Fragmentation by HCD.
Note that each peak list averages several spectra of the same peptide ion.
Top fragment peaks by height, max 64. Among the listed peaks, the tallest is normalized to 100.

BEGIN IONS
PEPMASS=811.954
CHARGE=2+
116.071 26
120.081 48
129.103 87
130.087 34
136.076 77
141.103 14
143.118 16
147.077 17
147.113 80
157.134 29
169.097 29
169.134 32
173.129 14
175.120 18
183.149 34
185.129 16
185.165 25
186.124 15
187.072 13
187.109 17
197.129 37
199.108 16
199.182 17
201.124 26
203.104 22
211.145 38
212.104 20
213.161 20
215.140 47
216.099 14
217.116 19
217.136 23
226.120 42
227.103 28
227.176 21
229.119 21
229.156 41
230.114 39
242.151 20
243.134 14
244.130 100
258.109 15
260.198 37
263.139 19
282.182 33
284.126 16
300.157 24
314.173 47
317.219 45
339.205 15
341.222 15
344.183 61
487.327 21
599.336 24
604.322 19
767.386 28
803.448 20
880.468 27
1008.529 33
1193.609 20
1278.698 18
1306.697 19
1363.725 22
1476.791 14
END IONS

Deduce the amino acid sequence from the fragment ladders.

Precursor m/z 811.954, charge 2+, neutral mass 1621.893 Da.

The y ladder begins at 19.018 (water plus a proton) and is read from the C-terminus:
y1 147.113: +128.095 = K
y2 260.198: +113.085 = L/I
y3 317.219: +57.021 = G
y5 487.327: +170.108 = perhaps A + V, or G + L/I (order unknown)
Mass difference, last y ion to MH+: 1135.57 = an unresolved gap

From the N-terminus, the b series, with one proton (1.007) as its origin:
b? 604.322: +603.315 = an unresolved gap
b? 767.386: +163.064 = Y
b? 880.468: +113.082 = L/I
b? 1008.529: +128.061 = Q
b? 1193.609: +185.080 = perhaps A + N, or G + Q (order unknown)
b? 1306.697: +113.088 = L/I
b? 1363.725: +57.028 = G
b? 1476.791: +113.066 = L/I
Subtract the last b ion from the whole peptide (MH+, less water): 128.10 = K

Between the cleavages of b 1008.529 and y 487.327, by the precursor mass: 128.05 = Q
Between the cleavages of b 1193.609 and y 487.327, by the precursor mass: 57.03 = G

Partial sequence: <gap 603.315>YLQQGLGLK. L = Leu or Ile.

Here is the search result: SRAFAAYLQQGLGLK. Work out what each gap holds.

603.315 Da is SRAFAA, whose residues add up to 603.313.
Calculated mass 1621.894 Da; observed 1621.893 Da.

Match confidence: 99%
Annotated peaks: [(129.10, "y(1)-18"), (147.11, "y(1)"), (136.08, "Y immonium"), (120.08, "F immonium"), (317.22, "y(3)"), (260.20, "y(2)"), (130.09, "y(1)-17"), (1008.53, "b(9)"), (767.39, "b(7)"), (880.47, "b(8)"), (1363.73, "b(13)"), (487.33, "y(5)"), (1193.61, "b(11)"), (803.45, "p-17^2"), (604.32, "b(6)"), (1306.70, "b(12)"), (1278.70, "a(12)"), (341.22, "internal GLGL"), (1476.79, "b(14)")]